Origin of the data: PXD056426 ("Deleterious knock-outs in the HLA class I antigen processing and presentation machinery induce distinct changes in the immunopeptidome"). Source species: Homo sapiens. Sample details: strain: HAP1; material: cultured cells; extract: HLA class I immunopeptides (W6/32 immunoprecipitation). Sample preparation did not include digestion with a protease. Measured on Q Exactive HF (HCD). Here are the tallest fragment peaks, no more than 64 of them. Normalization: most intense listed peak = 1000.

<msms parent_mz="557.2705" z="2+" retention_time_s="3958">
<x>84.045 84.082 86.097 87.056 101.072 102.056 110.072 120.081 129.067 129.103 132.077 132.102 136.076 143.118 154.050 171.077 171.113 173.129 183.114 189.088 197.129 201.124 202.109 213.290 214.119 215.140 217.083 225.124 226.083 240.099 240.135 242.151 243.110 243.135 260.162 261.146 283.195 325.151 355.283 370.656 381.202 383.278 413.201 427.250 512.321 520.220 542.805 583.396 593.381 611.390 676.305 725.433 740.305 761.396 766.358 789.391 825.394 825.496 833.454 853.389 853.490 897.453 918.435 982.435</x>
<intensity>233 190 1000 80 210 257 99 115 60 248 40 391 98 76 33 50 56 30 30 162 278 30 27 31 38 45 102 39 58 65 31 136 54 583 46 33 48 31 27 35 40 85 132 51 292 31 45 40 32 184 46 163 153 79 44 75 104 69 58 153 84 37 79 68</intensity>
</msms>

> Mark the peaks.
y1 +I at 132.102, y2 +E at 261.146, y7 at 897.453, b2 +SE at 217.083, b4 +M(+15.99)R at 520.220, b6 +YG at 740.305, b6^2 at 370.656, b7 +I at 853.389, b8 +E at 982.435, y2-H2O at 243.135, y7-CH4SO at 833.454, b6-CH4SO at 676.305, b7-CH4SO at 789.391, b8-CH4SO at 918.435, a2 at 189.088, a7 at 825.394, imm(E-H2O) at 84.045, imm(L/I) at 86.097, imm(E) at 102.056, imm(Y) at 136.076

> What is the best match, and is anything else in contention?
{"SEM(+15.99)RYGIEI": "99%"}

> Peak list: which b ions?
b2, b4, b6, b7 and b8.

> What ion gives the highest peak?
m/z 86.097 corresponds to imm(L/I), i.e. the immonium ion of leucine or isoleucine.

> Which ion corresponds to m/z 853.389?
mz=853.389; ion=b7; description=the first 7 residues (SEMRYGI), charge 1+